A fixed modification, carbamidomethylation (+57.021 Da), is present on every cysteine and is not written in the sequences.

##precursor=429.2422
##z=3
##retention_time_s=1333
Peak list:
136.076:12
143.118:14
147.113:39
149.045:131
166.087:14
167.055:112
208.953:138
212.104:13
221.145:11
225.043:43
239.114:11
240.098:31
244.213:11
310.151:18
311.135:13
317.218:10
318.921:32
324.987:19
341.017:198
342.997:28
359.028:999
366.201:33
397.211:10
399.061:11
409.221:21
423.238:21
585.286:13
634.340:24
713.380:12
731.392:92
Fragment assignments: y1 +K (147.113), y3 +AV (317.218), y6 +STE (634.340), y7 +P (731.392), y7++ (366.201), y7-H2O (713.380), b2-H2O (239.114), b2-NH3 (240.098), b3-H2O (310.151), b3-NH3 (311.135), b4-H2O (409.221), prec-H2O+++ (423.238)
Proposed sequence: QQAVKPSTEAVK
Confidence: 0.90
Molecular formula: C55H96N16O19 | Calculated mass: 1284.7038 Da | Precursor error: +0.8 ppm | Explained intensity: 15% | Bonds covered: 4 of 11 | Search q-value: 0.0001 | Stretches of unproven order: Q1-K5, S7-E9, A10-V11

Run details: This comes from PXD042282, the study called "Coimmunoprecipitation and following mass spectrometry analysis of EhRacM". The sample under study is from Entamoeba histolytica HM-1:IMSS. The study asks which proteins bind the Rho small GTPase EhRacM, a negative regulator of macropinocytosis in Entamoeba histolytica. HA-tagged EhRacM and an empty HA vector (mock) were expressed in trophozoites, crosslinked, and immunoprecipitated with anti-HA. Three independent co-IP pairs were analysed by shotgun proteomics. The sample: strain: HM-1:IMSS; material: trophozoites; genotype: empty vector (pEhEx-HA mock); treatment: DSP crosslinking; medium: BIS medium; extract: anti-HA co-immunoprecipitation eluate. Digestion protease: trypsin. The peptides were measured on Orbitrap Fusion Lumos.